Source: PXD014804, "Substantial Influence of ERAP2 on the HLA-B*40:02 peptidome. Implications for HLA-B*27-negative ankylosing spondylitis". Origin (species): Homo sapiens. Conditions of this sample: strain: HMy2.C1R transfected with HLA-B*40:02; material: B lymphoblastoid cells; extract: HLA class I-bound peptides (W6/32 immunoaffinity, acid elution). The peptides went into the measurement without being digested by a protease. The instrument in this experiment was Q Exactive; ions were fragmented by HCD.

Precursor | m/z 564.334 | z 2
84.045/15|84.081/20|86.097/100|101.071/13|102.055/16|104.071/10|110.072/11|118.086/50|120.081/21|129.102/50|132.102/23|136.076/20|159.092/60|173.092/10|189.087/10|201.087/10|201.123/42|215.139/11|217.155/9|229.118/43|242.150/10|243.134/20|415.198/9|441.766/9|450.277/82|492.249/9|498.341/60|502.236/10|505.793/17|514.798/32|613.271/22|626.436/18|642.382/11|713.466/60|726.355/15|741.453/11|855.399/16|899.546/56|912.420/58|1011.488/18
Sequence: VEWSKPRLL
Confidence: almost certain
Close rivals: -
Explained intensity: 61% | Bonds covered: 6 of 8 | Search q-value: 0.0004 | Order taken from the database: P6-L8
Fragment assignments:
86.097: Imm-L/I
450.277: y7^2+
713.466: y6
159.092: Imm-W
498.341: y4
899.546: y7
229.118: b2
201.123: a2
514.798: y8^2+
132.102: y1
84.081: Imm-K-NH3
626.436: y5
505.793: y8-H2O^2+
102.055: Imm-E
84.045: Imm-E-H2O
441.766: y7-NH3^2+
415.198: b3